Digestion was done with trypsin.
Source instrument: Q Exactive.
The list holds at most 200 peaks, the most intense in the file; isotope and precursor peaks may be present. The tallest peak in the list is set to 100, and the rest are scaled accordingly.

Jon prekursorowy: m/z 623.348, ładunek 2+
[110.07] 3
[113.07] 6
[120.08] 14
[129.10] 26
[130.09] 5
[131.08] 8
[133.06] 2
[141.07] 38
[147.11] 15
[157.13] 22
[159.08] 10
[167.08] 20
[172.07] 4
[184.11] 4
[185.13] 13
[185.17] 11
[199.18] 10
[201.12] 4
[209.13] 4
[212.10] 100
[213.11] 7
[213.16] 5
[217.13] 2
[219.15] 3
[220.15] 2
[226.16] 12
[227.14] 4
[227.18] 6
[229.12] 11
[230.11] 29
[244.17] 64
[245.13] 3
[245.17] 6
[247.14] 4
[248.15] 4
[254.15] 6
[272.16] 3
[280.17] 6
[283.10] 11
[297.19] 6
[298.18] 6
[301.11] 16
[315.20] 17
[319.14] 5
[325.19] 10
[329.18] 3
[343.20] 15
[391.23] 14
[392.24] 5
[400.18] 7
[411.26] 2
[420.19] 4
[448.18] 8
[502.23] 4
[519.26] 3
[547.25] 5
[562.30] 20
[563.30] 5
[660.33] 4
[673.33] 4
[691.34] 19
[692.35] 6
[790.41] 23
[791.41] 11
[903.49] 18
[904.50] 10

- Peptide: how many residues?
  Residues: 12.

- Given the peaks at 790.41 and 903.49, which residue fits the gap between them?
  Difference 113.08, in line with leucine or isoleucine (L/I) (residue mass 113.08).

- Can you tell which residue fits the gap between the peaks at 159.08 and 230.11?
  gap=71.03; residue=alanine (A); residue mass=71.04

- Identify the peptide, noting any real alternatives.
  GTAILVEGNFPK
Assignment confidence: very strong, 99%
Alternative assignments: none in contention

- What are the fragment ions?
  120.08 = Imm-F, 129.10 = y1-H2O, 130.09 = y1-NH3, 131.08 = a2, 141.07 = b2-H2O, 147.11 = y1, 157.13 = internal AI-CO, 159.08 = b2, 172.07 = internal GN, 185.13 = internal AI, 185.17 = internal LV-CO, 199.18 = internal IL-CO, 201.12 = internal VE-CO, 212.10 = b3-H2O, 213.11 = b3-H2O 13C, 213.16 = internal LV, 217.13 = internal FP-CO, 226.16 = y2-H2O, 227.14 = y2-NH3, 227.18 = internal IL, 229.12 = internal VE, 230.11 = b3, 244.17 = y2, 245.13 = internal FP, 245.17 = y2 13C, 283.10 = internal EGN-H2O, 301.11 = internal EGN, 315.20 = a4, 319.14 = internal GNF, 325.19 = b4-H2O, 343.20 = b4, 391.23 = y3, 392.24 = y3 13C, 400.18 = internal VEGN, 448.18 = internal EGNF, 562.30 = y5, 563.30 = y5 13C, 673.33 = y6-H2O, 691.34 = y6, 692.35 = y6 13C, 790.41 = y7, 791.41 = y7 13C, 903.49 = y8, 904.50 = y8 13C

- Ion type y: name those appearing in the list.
  y1, y2, y3, y5, y6, y7 and y8.

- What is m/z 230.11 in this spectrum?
  m/z 230.11 is assigned as b3, that is, the first 3 residues (GTA), charge 1+.

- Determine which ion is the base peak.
  Identity of m/z 212.10: b3-H2O - the first 3 residues (GTA), charge 1+ after loss of water.

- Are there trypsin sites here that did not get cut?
  It has none.